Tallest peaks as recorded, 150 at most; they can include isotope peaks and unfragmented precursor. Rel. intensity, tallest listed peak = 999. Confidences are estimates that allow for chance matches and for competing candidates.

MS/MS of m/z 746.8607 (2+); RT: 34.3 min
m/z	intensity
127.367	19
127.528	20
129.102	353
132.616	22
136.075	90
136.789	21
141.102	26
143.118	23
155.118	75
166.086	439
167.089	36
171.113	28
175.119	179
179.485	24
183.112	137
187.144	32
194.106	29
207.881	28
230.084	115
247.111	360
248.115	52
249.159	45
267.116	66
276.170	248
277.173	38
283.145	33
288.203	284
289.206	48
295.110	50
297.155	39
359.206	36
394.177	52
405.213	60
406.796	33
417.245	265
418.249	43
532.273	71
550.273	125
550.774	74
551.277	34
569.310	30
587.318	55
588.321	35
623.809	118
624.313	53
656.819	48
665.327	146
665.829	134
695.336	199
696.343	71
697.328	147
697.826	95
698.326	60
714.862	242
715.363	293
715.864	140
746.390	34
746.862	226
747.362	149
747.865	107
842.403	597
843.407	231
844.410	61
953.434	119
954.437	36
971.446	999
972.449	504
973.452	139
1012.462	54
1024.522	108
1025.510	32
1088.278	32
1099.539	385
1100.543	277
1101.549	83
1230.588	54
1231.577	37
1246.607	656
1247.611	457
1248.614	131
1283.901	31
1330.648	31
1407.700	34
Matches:
* VM[+15.9949]FKEFYDELR - confident
Elemental formula: C69H101N15O20S; Precursor mass error: +0.0 ppm; Share of listed intensity explained: 82%; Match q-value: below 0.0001; From protein: Endonuclease/exonuclease/phosphatase (Fjoh_0074, A5FNW0); Position in protein: 844-854; Stretches of unproven order: none
Annotation: y(7) (971.446) | y(9) (1246.607) | y(6) (842.403) | y(7) M+1 (972.449) | y(9) M+1 (1247.611) | y(8) (1099.539) | b(2) (247.111) | parent-CH4SO²⁺ M+1 (715.363) | y(2) (288.203) | y(8) M+1 (1100.543) | y(3) (417.245) | internal-FK (276.170) | parent-CH4SO²⁺ (714.862) | y(6) M+1 (843.407) | parent²⁺ (746.862) | y(5) (695.336) | y(1) (175.119) | parent²⁺ M+1 (747.362) | y(10)²⁺ (697.328) | y(10)-CH4SO²⁺ (665.327) | parent-CH4SO²⁺ M+2 (715.864) | y(7) M+2 (973.452) | b(2)-CH4SO (183.112) | y(10)-CH4SO²⁺ M+1 (665.829) | y(9) M+2 (1248.614) | y(8)²⁺ (550.273) | y(7)-H2O (953.434) | y(9)²⁺ (623.809) | parent²⁺ M+2 (747.865) | y(10)²⁺ M+1 (697.826) | imm. Y (136.075) | y(8) M+2 (1101.549) | y(8)²⁺ M+1 (550.774) | y(4) (532.273) | y(5) M+1 (696.343) | internal-M[+15.9949]F-CO (267.116) | y(6) M+2 (844.410) | internal-FKE (405.213) | y(10)²⁺ M+2 (698.326) | b(5)-CH4SO (587.318) | y(9)²⁺ M+1 (624.313) | b(2) M+1 (248.115) | b(3) (394.177) | internal-M[+15.9949]F (295.110) | y(2) M+1 (289.206) | y(3) M+1 (418.249) | internal-FK M+1 (277.173) | y(7)-H2O M+1 (954.437) | b(5)-CH4SO M+1 (588.321) | y(8)²⁺ M+2 (551.277)

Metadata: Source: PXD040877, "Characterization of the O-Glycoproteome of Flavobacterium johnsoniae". Taxonomy: Flavobacterium johnsoniae UW101. Experimental condition: strain: UW101; extract: SDS-PAGE gel bands, trypsin digest. Peptides were produced with trypsin as the protease. Instrument of acquisition: Orbitrap Fusion Lumos.